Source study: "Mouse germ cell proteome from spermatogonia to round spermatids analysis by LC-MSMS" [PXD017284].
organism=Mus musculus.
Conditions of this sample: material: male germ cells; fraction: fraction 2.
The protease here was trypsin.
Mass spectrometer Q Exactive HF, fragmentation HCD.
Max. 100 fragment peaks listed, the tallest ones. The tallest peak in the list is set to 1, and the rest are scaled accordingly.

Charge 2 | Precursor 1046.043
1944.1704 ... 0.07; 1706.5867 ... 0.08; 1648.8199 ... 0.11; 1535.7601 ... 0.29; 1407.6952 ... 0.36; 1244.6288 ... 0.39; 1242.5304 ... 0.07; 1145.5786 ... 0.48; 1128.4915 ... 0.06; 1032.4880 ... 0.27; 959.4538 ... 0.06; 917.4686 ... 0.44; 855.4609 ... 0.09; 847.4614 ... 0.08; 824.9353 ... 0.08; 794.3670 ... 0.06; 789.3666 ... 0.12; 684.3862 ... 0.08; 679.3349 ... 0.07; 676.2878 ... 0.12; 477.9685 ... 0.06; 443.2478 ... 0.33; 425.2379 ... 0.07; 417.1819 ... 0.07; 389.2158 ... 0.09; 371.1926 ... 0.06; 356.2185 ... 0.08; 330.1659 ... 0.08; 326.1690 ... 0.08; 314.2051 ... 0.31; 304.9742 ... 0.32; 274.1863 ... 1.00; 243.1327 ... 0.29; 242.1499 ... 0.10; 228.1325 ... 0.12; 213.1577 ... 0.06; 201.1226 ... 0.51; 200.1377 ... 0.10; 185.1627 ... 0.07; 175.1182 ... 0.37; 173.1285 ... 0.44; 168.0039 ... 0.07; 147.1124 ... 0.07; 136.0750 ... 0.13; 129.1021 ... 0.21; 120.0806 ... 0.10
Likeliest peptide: TVLELQYVLDKLGDDDVR (confident)
Chemical formula: C92H151N23O32
Monoisotopic mass: 2090.0895 Da
Backbone bonds with an ion: 14 of 17
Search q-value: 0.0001
Protein's organism: Mus musculus
Order not fixed by the main ion series: T1-V2, G13-D15
Peaks accounted for:
274.19,y2+
201.12,b2+
1145.58,y10+
917.47,y8+
173.13,a2+
1244.63,y11+
175.12,y1+
1407.70,y12+
443.25,b4+
314.21,b3+
1535.76,y13+
243.13,int. LE
1032.49,y9+
136.08,imm. Y
676.29,y6+
789.37,y7+
242.15,int. LQ
389.22,y3+
684.39,b6+
847.46,b7+
356.22,int. LEL
824.94,y14++
425.24,b4-H2O+
185.16,int. VL-CO
213.16,int. VL
371.19,int. ELQ